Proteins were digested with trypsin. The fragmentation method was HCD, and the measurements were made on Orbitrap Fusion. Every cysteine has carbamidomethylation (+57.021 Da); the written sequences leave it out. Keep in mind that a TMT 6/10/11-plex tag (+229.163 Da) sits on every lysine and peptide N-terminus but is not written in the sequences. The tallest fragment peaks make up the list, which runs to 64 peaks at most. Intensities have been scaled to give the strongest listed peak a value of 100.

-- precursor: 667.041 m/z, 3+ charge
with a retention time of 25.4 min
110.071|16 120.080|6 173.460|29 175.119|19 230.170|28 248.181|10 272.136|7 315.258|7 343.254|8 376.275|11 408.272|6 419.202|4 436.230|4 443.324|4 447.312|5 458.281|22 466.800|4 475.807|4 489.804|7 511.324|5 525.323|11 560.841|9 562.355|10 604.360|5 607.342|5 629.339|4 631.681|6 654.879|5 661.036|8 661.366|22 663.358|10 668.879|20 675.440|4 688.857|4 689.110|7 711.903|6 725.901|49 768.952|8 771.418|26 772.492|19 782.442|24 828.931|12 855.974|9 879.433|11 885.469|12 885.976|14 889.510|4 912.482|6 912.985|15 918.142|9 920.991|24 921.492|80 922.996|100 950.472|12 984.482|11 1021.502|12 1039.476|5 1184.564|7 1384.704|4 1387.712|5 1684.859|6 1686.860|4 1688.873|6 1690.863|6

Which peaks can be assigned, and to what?
175.119 is y1 +R, 436.230 is y3 +FN, 663.358 is y5 +NI, 879.433 is y7 +SE, 950.472 is y8 +A, 1021.502 is y9 +A, 1184.564 is y10 +Y, 771.418 is y11++ +K, 828.931 is y12++ +D, 343.254 is b1 +L, 458.281 is b2 +D, 408.272 is b3++ +K, 489.804 is b4++ +Y, 525.323 is b5++ +A, 560.841 is b6++ +A, 604.360 is b7++ +S, 668.879 is b8++ +E, 725.901 is b9++ +N, 782.442 is b10++ +I, 855.974 is b11++ +F, 272.136 is y2-NH3, 419.202 is y3-NH3, 315.258 is a1, 661.036 is precursor-H2O+++, 661.366 is precursor-NH3+++, 120.080 is Imm-F, 230.170 is cleaved tag

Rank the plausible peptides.
  LDKYAASENIFNR - firm